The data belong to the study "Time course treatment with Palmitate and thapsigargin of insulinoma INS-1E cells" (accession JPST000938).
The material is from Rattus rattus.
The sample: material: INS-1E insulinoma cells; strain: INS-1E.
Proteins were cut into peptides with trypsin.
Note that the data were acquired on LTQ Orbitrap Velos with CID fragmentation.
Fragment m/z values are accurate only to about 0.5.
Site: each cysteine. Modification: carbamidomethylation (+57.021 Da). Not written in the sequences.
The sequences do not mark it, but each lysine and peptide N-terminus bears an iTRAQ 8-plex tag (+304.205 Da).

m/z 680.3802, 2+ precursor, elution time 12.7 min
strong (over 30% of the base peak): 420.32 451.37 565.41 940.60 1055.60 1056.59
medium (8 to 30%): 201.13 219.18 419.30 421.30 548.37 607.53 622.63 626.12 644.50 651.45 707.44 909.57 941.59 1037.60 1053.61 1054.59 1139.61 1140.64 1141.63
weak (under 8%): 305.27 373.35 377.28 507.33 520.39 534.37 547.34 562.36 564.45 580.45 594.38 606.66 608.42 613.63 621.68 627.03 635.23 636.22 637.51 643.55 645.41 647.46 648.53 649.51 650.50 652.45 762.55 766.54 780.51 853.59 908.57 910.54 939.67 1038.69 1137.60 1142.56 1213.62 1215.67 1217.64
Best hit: DSSSVEK
Est. probability: 0.95
Mods: only the fixed ones; Precursor mass error: -3.3 ppm; Backbone bonds with an ion: 5 of 6
Peaks accounted for: 420.32 is b1+, 940.60 is y6+, 451.37 is y1+, 941.59 is y6+ M+1, 421.30 is b1+ M+1, 909.57 is b6+, 580.45 is y2+, 853.59 is y5+, 562.36 is y2-H2O+, 910.54 is b6+ M+1, 766.54 is y4+, 507.33 is b2+, 762.55 is b5-H2O+, 780.51 is b5+, 594.38 is b3+